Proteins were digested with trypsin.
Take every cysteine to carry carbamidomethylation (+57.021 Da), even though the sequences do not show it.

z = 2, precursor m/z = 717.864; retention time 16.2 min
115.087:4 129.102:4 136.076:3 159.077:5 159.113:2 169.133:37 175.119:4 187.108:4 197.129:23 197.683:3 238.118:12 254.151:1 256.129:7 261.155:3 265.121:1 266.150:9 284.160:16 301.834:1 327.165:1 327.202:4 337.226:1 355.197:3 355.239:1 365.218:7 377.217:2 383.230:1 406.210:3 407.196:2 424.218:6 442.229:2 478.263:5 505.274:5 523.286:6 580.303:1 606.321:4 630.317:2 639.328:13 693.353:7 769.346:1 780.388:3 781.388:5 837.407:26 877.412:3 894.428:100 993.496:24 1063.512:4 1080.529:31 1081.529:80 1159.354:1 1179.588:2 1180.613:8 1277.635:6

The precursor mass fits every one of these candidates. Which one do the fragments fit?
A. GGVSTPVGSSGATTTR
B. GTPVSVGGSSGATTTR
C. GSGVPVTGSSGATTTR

Option B. b and y ions matched to peaks: 7 for A, 15 for B and 7 for C.

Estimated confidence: very high
Marked peaks:
159.077  b2
159.113  int. VS-CO
169.133  int. PV-CO
175.119  y1
187.108  int. VS
197.129  int. PV
238.118  b3-H2O
256.129  b3
266.150  int. PVS-H2O
284.160  int. PVS
327.202  a4
355.197  b4
377.217  y3
383.230  int. PVSV
424.218  b5-H2O
442.229  b5
478.263  y4
523.286  b6-H2O
580.303  b7-H2O
606.321  y6
630.317  y14-NH3 2+
693.353  y7
780.388  y8
837.407  y9
894.428  y10
993.496  y11
1080.529  y12
1179.588  y13